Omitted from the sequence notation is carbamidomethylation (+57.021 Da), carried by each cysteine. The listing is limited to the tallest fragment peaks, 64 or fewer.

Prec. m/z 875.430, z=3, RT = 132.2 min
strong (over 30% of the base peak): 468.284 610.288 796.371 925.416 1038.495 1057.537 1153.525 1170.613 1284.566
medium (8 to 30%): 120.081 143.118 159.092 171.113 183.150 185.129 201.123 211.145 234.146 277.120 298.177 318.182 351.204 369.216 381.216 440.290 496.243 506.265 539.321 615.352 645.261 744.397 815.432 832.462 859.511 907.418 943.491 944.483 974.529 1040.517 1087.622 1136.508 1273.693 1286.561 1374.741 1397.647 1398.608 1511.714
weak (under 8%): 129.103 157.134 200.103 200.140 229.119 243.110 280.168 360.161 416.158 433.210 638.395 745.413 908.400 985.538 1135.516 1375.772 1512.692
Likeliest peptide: AVPLSAVFEAQNLMDLEWNDFSK
How sure: 0.99
Modifications: none
Formula: C119H178N28O37S
Monoisotopic mass: 2623.2628 Da
Explained intensity: 67%
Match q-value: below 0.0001
Neutral mass: 2623.268 Da
Assignments: 120.08 -> imm. F, 129.10 -> y1-H2O, 143.12 -> a2, 159.09 -> imm. W, 171.11 -> b2, 183.15 -> int(PL-CO), 200.10 -> int(AQ), 201.12 -> int(LS), 211.15 -> int(PL), 229.12 -> int(DL), 234.15 -> y2, 243.11 -> int(QN), 277.12 -> int(FE), 280.17 -> int(PLS-H2O), 298.18 -> int(PLS), 318.18 -> int(AVF), 360.16 -> int(LMD), 369.22 -> int(PLSA), 381.22 -> y3, 416.16 -> int(WND), 440.29 -> a5, 468.28 -> b5, 496.24 -> y4, 539.32 -> b6, 610.29 -> y5, 615.35 -> int(PLSAVF), 638.40 -> b7, 796.37 -> y6, 925.42 -> y7, 985.54 -> b10, 1038.50 -> y8, 1135.52 -> y9-H2O, 1136.51 -> y9-NH3, 1153.53 -> y9, 1284.57 -> y10, 1397.65 -> y11

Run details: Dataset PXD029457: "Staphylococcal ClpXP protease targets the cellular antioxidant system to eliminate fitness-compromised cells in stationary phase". Taxon: Staphylococcus aureus. Protease for the digest: trypsin. The measurements were made on Orbitrap Fusion Lumos.